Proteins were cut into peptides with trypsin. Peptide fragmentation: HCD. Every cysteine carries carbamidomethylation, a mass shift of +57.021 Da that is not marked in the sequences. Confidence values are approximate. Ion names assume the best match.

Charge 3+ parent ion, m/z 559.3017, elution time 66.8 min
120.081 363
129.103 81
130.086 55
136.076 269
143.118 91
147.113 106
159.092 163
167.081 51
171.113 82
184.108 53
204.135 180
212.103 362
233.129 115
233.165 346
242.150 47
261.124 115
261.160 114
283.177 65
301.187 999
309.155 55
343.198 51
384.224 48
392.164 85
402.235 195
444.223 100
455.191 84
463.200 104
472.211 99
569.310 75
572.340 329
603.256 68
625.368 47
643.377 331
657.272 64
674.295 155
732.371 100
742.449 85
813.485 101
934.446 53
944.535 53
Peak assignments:
147.113,y1 +K
204.135,y2 +G
301.187,y3 +P
402.235,y4 +T
572.340,y6 +GL
643.377,y7 +A
742.449,y8 +V
813.485,y9 +A
261.160,b2 +IF
569.310,b5 +PNP
732.371,b6 +Y
934.446,b8 +MA
129.103,y1-18
130.086,y1-17
283.177,y3-18
384.224,y4-18
625.368,y7-18
233.165,a2
143.118,internal AV-28
171.113,internal AV
184.108,internal PN-28
212.103,internal PN
233.129,internal PY-28
242.150,internal AVA
261.124,internal PY
309.155,internal PNP
343.198,internal AGLT
392.164,internal PYM
463.200,internal PYMA
603.256,internal PNPYM
674.295,internal PNPYMA
120.081,F immonium
136.076,Y immonium
Top hit: IFPNPYMAVAGLTPGK
Probability correct: 0.99
Other contenders: nothing close
Chemical formula: C79H122N18O20S | Theoretical neutral mass: 1674.8803 Da | Precursor mass error: +1.7 ppm | Share of listed intensity explained: 90% | Cleavages seen: 11 of 15 | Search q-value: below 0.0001 | Precursor neutral mass: 1674.883 Da | Order taken from the database: I1-F2, P3-P5, G11-L12